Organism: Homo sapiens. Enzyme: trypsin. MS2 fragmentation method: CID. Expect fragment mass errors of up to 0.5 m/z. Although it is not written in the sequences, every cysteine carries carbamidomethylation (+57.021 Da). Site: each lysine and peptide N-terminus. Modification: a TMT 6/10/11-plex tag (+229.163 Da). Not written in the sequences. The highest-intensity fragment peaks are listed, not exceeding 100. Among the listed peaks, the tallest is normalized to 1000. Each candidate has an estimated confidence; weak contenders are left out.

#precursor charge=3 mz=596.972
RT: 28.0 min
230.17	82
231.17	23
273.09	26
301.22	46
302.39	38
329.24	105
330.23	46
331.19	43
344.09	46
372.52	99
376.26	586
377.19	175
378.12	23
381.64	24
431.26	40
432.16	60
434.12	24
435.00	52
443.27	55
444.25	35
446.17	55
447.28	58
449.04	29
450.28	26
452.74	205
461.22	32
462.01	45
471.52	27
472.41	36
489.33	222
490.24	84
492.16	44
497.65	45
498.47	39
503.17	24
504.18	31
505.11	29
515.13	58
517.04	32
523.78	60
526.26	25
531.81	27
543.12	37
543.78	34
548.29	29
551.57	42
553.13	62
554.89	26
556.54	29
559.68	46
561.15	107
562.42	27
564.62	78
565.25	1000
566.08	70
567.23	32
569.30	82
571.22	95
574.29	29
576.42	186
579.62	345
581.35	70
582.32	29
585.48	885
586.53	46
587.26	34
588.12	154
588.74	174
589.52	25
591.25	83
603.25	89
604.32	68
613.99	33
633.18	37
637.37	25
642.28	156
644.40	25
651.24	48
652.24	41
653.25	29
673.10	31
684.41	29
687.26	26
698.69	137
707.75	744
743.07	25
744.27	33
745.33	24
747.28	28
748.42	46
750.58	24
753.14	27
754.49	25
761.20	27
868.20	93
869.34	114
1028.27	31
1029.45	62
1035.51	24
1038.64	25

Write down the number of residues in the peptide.
11 amino acid residues.

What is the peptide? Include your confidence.
YVCTDCGTNLK
ID confidence: secure, 99%

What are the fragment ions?
y1 = 376.26; y2 = 489.33; y3 = 603.25; y8^2 = 569.30; b2 = 492.16; b5 = 868.20; b6 = 1028.27; b10^2 = 707.75; y6-NH3^2 or y6-H2O^2 = 452.74; y10^2 or b10-H2O^2 = 698.69; precursor-H2O^3 = 591.25; y1 isotope = 377.19; y2 isotope = 490.24

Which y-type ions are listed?
y1, y2, y3 and y8.